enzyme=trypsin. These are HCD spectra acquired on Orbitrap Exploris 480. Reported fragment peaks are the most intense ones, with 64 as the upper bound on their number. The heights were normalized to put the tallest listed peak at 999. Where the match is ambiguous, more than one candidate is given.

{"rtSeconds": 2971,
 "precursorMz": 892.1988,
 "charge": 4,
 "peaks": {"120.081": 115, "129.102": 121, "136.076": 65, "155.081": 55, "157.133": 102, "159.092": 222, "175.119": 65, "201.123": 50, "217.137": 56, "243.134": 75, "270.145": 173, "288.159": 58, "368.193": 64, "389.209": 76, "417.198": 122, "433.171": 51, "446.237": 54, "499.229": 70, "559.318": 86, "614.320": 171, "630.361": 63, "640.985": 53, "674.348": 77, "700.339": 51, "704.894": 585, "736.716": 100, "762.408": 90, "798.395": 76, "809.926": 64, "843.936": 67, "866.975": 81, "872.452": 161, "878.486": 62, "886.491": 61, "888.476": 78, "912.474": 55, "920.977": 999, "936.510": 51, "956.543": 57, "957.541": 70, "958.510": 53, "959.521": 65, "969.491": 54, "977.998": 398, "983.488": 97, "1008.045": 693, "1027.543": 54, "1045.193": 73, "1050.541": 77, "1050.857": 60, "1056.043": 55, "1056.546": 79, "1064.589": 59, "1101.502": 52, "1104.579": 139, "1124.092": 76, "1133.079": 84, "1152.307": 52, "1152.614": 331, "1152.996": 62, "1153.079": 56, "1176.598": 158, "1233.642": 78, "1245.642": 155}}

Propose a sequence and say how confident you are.
SSLEPWSQWLSGPGVNPGYDPLAFAIQEAHRR 0.99

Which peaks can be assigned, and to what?
- imm F, 120.081
- imm Y, 136.076
- int GP, 155.081
- imm W, 159.092
- y1+, 175.119
- int SL, 201.123
- int LE, 243.134
- b3-H2O+, 270.145
- b3+, 288.159
- int PGVN, 368.193
- b4+, 417.198
- int PGYD, 433.171
- int PWSQ, 499.229
- y16+++, 614.320
- y12++, 704.894
- y20+++, 736.716
- y13++, 762.408
- int PWSQWL, 798.395
- y14++, 843.936
- y15++, 872.452
- y16++, 920.977
- y17-NH3++, 969.491
- y17++, 977.998
- y19++, 1056.043
- y19++ iso1, 1056.546
- b9+, 1101.502
- y20++, 1104.579
- y21++, 1133.079
- y22++, 1176.598